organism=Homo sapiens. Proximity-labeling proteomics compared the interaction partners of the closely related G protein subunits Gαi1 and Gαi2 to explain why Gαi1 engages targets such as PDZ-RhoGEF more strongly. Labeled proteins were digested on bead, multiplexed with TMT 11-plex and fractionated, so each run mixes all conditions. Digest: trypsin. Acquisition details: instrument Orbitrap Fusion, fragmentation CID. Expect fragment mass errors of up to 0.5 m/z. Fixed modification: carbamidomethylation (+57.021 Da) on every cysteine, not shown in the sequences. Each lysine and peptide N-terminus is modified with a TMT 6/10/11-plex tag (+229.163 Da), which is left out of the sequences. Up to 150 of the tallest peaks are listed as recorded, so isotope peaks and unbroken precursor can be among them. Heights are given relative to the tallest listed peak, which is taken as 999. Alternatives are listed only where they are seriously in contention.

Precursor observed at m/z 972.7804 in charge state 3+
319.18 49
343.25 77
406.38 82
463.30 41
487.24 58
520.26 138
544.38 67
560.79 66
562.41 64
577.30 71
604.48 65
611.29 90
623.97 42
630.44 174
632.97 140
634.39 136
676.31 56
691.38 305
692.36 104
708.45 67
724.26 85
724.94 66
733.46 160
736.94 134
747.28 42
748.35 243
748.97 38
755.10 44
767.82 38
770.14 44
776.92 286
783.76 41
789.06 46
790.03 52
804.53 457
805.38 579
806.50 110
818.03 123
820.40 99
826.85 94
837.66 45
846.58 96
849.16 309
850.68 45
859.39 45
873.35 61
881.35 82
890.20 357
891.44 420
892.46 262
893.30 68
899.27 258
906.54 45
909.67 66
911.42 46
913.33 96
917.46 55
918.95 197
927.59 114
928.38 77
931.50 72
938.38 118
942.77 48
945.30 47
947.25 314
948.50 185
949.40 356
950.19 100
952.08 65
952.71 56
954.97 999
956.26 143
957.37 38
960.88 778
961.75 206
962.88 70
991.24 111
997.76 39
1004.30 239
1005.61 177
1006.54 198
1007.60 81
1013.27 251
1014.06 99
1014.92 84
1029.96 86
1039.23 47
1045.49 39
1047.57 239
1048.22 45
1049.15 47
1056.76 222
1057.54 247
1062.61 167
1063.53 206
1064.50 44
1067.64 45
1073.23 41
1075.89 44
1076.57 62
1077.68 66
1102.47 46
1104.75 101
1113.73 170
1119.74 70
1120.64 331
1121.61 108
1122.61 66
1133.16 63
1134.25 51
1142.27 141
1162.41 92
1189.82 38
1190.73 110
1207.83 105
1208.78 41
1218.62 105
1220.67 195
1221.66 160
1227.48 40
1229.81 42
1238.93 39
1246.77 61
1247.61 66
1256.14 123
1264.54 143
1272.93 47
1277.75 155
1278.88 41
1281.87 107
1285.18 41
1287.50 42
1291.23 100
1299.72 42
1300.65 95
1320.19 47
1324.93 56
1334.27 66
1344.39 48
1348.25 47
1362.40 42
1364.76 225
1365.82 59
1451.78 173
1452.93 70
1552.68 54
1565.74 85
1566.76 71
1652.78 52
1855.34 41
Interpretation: IGSGFLSGGGGTGSSGGSGSGGGGSGGGGGGGSSGR
Probability: 99%
Modifications: only the fixed ones | Error: +0.0 ppm | Intensity explained: 58% | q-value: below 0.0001 | Species: Homo sapiens | Measured neutral mass: 2915.319 Da
Identified fragments:
y3: 319.18
y4: 406.38
y5: 463.30
y6: 520.26
y7: 577.30
y8: 634.39
y9: 691.38
y10: 748.35
y11: 805.38
y12: 892.46
y13: 949.40
y14: 1006.54
y15: 1063.53
y16: 1120.64
y18: 1264.54
y18²⁺: 632.97
y19²⁺: 676.31
y21²⁺: 733.46
y22: 1552.68
y22²⁺: 776.92
y23²⁺: 820.40
y24²⁺: 849.16
y35²⁺: 1287.50
b1: 343.25
b4: 544.38
b6: 804.53
b7: 891.44
b9: 1005.61
b10: 1062.61
b11: 1119.74
b12: 1220.67
b13: 1277.75
b14: 1364.76
b15: 1451.78
b17: 1565.74
b18: 1652.78
b18²⁺: 826.85
b21²⁺: 927.59
b25²⁺: 1056.76
b28²⁺: 1142.27
b32²⁺: 1256.14
b33²⁺: 1299.72
y13-H2O: 931.50
y15-H2O: 1045.49
y16-H2O: 1102.47
b18-H2O²⁺: 818.03
b19-H2O²⁺: 846.58
b20-H2O²⁺: 890.20
b22-H2O²⁺: 947.25
b25-H2O²⁺: 1047.57
b31-H2O²⁺: 1218.62
b20²⁺ or y25²⁺: 899.27
b22²⁺ or y27²⁺: 956.26
b24²⁺ or y29²⁺: 1013.27
b27-H2O²⁺ or y31-H2O²⁺: 1104.75
b27²⁺ or y31²⁺: 1113.73
y9 iso1: 692.36
y11 iso1: 806.50
y12 iso1: 893.30
y14 iso1: 1007.60
y15 iso1: 1064.50
y16 iso1: 1121.61
b12 iso1: 1221.66
b13 iso1: 1278.88
b14 iso1: 1365.82
b15 iso1: 1452.93
b17 iso1: 1566.76